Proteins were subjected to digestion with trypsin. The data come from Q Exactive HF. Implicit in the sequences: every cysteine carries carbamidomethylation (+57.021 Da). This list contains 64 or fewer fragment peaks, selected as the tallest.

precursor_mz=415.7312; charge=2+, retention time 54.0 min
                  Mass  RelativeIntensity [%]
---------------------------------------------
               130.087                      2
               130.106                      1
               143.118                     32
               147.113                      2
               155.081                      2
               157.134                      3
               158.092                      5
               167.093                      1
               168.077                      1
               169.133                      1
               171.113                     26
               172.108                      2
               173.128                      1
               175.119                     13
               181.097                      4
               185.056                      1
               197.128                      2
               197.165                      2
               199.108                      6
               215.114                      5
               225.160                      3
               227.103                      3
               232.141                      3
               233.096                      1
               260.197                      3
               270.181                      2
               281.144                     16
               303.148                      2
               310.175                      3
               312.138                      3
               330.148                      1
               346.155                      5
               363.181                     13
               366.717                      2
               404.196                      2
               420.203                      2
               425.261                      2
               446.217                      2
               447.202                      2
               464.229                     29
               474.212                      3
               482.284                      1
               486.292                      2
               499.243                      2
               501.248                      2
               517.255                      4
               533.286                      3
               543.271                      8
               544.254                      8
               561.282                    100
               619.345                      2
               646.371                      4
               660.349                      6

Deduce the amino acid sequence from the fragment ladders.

Given a precursor m/z of 415.7312 and a charge of 2+, the neutral mass equals 829.448 Da.

y ladder, starting at 19.018 for water plus a proton, read from the C-terminus:
y1 175.119: +156.101 = R
y2 232.141: +57.022 = G
y3 363.181: +131.040 = M
y4 464.229: +101.048 = T
y5 561.282: +97.053 = P
y6 660.349: +99.067 = V
Beyond the last y ion, up to the whole peptide (MH+): 170.11 = possibly A + V, or G + L/I

b ladder (N-terminus first), start = proton (1.007):
b2 171.113: +170.106 = possibly A + V, or G + L/I
b3 270.181: +99.068 = V

Combined: <gap 170.106>VPTMGR. These steps give only the mass of each gap.

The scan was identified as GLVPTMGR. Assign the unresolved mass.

- GL: calculated 170.106, observed 170.106
The whole peptide comes to 829.448 Da, against 829.448 measured.

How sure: 0.99
Marked peaks:
- 175.119: y1 +R
- 232.141: y2 +G
- 363.181: y3 +M
- 464.229: y4 +T
- 561.282: y5 +P
- 281.144: y5^2+
- 660.349: y6 +V
- 171.113: b2 +GL
- 270.181: b3 +V
- 158.092: y1-17
- 215.114: y2-17
- 346.155: y3-17
- 446.217: y4-18
- 447.202: y4-17
- 543.271: y5-18
- 544.254: y5-17
- 143.118: a2
- 169.133: int VP-28
- 181.097: int PT-18
- 197.128: int VP
- 199.108: int PT
- 233.096: int TM
- 312.138: int PTM-18
- 330.148: int PTM